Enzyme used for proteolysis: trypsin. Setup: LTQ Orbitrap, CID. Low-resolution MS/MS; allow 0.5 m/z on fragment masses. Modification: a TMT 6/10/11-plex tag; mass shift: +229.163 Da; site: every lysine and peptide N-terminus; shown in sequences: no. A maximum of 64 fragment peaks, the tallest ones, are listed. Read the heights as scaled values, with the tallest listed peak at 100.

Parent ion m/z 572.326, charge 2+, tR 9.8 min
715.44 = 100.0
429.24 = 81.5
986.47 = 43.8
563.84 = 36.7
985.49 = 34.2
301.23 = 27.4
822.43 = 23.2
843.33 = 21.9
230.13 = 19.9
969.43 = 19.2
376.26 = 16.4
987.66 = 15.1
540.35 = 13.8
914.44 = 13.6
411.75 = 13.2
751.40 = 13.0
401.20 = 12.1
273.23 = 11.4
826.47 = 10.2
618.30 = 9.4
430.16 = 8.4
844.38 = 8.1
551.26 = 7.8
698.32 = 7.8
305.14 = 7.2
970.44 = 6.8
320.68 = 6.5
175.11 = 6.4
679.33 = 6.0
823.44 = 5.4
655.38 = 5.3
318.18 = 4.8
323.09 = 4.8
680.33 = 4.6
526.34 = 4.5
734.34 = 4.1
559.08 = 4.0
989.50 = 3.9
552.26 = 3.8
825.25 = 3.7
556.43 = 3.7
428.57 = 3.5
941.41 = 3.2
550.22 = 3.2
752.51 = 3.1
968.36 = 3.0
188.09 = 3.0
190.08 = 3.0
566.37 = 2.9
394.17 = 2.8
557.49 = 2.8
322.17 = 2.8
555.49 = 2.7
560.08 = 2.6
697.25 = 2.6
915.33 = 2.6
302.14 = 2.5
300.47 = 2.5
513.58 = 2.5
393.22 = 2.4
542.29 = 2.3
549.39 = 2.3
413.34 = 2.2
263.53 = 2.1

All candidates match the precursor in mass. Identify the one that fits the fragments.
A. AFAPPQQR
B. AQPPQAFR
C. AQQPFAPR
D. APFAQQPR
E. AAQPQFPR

The answer is AQPPQAFR, option B. Matched b and y ions stand at 4 for A, 12 for B, 7 for C, 5 for D and 5 for E.

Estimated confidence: 0.99
Peak annotations:
* 715.44 = y6
* 429.24 = b2
* 301.23 = b1
* 822.43 = b6
* 843.33 = y7
* 969.43 = b7
* 376.26 = y3-NH3
* 751.40 = b5
* 401.20 = a2
* 273.23 = a1
* 826.47 = y7-NH3
* 618.30 = y5
* 430.16 = b2 M+1
* 844.38 = y7 M+1
* 698.32 = y6-NH3
* 305.14 = y2-NH3
* 970.44 = b7 M+1
* 175.11 = y1
* 823.44 = b6 M+1
* 526.34 = b3
* 734.34 = b5-NH3
* 752.51 = b5 M+1
* 322.17 = y2
* 393.22 = y3